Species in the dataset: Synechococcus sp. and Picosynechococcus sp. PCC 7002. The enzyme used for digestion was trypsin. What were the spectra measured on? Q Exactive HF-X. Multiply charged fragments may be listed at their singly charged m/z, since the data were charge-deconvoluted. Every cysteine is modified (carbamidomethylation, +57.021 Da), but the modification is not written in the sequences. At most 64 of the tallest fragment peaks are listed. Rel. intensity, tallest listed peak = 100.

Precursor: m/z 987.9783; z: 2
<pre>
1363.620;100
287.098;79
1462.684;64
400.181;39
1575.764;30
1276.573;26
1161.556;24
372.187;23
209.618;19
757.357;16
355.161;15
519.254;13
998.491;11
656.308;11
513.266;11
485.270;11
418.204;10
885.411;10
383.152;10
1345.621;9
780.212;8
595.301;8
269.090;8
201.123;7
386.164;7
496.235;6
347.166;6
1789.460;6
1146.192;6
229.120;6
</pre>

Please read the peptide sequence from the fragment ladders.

Precursor m/z 987.9783, charge 2+, neutral mass 1973.942 Da.

y ladder as read from the C-terminus, with water plus a proton (19.018) as the base:
y 347.166: +328.148 = an unresolved gap
y 418.204: +71.038 = A
y 519.254: +101.050 = T
y 656.308: +137.054 = H
y 757.357: +101.049 = T
y 885.411: +128.054 = Q
y 998.491: +113.080 = L/I
y 1161.556: +163.065 = Y
y 1276.573: +115.017 = D
y 1363.620: +87.047 = S
y 1462.684: +99.064 = V
y 1575.764: +113.080 = L/I
The whole peptide (MH+) lies 399.19 above the last y ion, matching an unresolved gap

Series: b; read from: N-terminus; start: a proton (1.007):
b 287.098: +286.091 = an unresolved gap
b 400.181: +113.083 = L/I
b 513.266: +113.085 = L/I

That gives [286.091]LLVSDYLQTHTA[328.148]; these steps do not settle the rest. Mass does not tell L from I, so L stands for either.

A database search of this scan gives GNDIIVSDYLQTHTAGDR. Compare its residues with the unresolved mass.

The gap of 286.091 is GND, calculated 286.091.
The gap of 328.148 is GDR, calculated 328.150.
Peptide mass: 1973.944 Da (calculated).

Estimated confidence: very strong
Peak identities: 269.090 is b3-H2O; 287.098 is b3; 347.166 is y3; 372.187 is a4; 383.152 is b4-NH3; 400.181 is b4; 418.204 is y4; 485.270 is a5; 496.235 is b5-NH3; 513.266 is b5; 519.254 is y5; 595.301 is b6-NH3; 656.308 is y6; 757.357 is y7; 885.411 is y8; 998.491 is y9; 1161.556 is y10; 1276.573 is y11; 1345.621 is y12-H2O; 1363.620 is y12; 1462.684 is y13; 1575.764 is y14